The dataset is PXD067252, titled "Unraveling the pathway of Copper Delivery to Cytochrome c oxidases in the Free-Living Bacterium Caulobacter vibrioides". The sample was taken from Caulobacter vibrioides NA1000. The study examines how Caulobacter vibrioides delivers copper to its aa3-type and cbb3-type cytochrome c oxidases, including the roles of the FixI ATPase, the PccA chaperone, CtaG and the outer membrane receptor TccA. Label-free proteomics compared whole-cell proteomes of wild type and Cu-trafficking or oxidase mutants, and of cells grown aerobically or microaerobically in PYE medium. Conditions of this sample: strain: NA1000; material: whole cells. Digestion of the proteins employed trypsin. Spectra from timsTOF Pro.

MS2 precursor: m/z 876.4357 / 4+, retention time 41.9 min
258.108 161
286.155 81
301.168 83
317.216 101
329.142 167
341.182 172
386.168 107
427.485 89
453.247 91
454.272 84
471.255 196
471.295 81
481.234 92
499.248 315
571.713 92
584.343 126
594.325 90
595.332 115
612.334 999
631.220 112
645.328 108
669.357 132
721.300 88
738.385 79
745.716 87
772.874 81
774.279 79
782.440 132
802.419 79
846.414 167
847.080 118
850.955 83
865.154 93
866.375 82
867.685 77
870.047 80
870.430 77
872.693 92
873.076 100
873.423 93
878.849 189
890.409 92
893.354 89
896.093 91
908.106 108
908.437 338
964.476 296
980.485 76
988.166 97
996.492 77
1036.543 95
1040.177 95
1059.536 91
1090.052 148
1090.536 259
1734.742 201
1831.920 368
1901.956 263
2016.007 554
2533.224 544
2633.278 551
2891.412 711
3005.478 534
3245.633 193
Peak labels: 317.216: y3 +LGK, 1901.956: y17, 2016.007: y19 +GG, 1090.052: y20^2 +Y, 2533.224: y23 +PEQ, 2891.412: y27, 964.476: y27^3, 3245.633: y31, 258.108: b3 +AGE, 329.142: b4 +A, 386.168: b5 +G, 499.248: b6 +L, 612.334: b7 +L, 669.357: b8 +G, 782.440: b9 +L, 481.234: b6-H2O, 594.325: b7-H2O, 471.255: a6, 584.343: a7
Best hit: AGEAGLLGLSTPEQYGGAGGDYRHEVVLMEQLGK
Assignment confidence: 90%
Monoisotopic mass: 3501.7198 Da; Error: -1.8 ppm; Protein's organism: Caulobacter vibrioides; Neutral mass: 3501.714 Da; Stretches of unproven order: A1-E3, S10-T11, P12-Q14, A18-Q31, L32-K34